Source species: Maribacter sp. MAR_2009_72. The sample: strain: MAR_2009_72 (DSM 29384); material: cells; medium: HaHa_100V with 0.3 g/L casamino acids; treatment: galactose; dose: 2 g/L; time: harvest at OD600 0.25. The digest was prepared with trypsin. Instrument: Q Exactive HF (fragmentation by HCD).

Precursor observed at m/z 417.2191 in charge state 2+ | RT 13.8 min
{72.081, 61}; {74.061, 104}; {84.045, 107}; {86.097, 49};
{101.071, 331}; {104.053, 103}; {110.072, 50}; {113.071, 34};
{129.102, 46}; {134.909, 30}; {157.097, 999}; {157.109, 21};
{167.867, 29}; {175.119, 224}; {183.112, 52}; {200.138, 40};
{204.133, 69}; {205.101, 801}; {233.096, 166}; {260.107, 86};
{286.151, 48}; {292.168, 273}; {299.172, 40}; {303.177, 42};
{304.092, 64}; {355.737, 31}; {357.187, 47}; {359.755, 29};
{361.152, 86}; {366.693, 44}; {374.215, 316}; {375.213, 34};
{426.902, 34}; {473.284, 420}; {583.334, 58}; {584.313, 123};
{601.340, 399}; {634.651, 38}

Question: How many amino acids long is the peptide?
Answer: Residue count: 7.

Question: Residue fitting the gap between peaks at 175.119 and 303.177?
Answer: A difference of 128.058 is observed; it matches glutamine (Q), residue mass 128.059.

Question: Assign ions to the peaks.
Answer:
175.119 y1
303.177 y2
374.215 y3
473.284 y4
601.340 y5
366.693 y6(2+)
233.096 b2
361.152 b3
157.109 y1-H2O
286.151 y2-NH3
357.187 y3-NH3
584.313 y5-NH3
74.061 a1
205.101 a2
260.107 int(MQ)
299.172 int(QVA)
72.081 V immonium
84.045 Q-NH3 immonium
101.071 Q immonium
104.053 M immonium

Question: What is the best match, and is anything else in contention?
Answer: TMQVAQR - very strong, 99%

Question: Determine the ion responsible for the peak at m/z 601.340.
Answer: The peak at m/z 601.340 belongs to y5, i.e. the last 5 residues (QVAQR), charge 1+.

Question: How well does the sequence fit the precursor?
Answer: Taking 417.2185 as the calculated m/z, the error equals +1.3 ppm.

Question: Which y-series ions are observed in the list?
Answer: y1, y2, y3, y4, y5 and y6.

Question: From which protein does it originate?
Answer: DNA topoisomerase 1 (topA, A0A1H4JXZ1, Maribacter dokdonensis), residues 269 to 275 (shared; other genes: 1).